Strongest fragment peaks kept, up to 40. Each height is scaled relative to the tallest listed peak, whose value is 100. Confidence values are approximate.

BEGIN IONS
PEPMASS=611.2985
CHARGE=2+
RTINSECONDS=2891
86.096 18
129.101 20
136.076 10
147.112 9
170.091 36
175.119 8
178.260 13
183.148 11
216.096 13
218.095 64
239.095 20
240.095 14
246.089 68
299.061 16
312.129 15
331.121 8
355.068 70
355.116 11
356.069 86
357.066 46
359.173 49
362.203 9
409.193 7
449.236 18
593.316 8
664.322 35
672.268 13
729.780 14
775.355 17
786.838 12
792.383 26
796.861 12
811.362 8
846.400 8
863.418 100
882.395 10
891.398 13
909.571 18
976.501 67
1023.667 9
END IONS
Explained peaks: 147.112 = y1, 362.203 = y4, 449.236 = y5, 664.322 = y7, 792.383 = y8, 863.418 = y9, 976.501 = y10, 246.089 = b2, 359.173 = b3, 129.101 = y1-18, 775.355 = y8-17, 846.400 = y9-17, 218.095 = a2, 216.096 = int QS, 86.096 = immonium L/I
Potential peptides:
- NMIAQSQSGTGK [near certain, 99%]
PTMs: none; Chemical formula: C48H84N16O19S; Monoisotopic mass: 1220.5819 Da; Precursor error: +0.4 ppm; Cleavages seen: 7 of 11; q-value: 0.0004

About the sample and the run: Recorded for this sample: organism: Saccharomyces cerevisiae. The digestion used trypsin. Tandem mass spectra were obtained by HCD.